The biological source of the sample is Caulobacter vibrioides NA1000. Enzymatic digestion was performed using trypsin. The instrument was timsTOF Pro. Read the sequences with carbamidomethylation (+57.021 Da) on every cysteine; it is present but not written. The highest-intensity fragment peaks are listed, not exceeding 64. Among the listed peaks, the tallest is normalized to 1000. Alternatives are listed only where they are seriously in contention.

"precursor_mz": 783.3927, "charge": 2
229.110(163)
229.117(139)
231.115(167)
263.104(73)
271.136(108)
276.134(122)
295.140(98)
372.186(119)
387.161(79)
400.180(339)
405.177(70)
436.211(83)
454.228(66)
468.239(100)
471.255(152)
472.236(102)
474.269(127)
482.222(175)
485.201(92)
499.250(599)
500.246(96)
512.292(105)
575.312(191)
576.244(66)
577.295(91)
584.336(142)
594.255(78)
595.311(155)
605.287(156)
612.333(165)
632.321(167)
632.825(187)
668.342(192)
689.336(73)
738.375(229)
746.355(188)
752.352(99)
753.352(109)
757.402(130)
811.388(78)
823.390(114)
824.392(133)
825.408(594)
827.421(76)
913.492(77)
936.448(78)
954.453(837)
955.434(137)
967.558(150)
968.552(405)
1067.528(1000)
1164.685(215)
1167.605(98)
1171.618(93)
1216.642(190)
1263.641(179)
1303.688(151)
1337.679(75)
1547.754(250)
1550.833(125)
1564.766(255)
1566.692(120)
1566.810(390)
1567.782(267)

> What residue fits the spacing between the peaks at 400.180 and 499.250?
Gap 99.070: valine (V), residue mass 99.068.

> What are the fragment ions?
1067.528 (y9+) | 954.453 (y8+) | 499.250 (b5+) | 825.408 (y7+) | 400.180 (b4+) | 738.375 (y6+) | 575.312 (y5+) | 482.222 (b5-NH3+) | 612.333 (b6+) | 595.311 (b6-NH3+) | 471.255 (a5+) | 584.336 (a6+) | 229.117 (b2+) | 474.269 (y4+) | 372.186 (a4+) | 936.448 (y8-H2O+) | 811.388 (b8-NH3+) | 1337.679 (y12+)

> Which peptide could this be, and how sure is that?
DLGNVIESYTEVAR
Match confidence: 0.99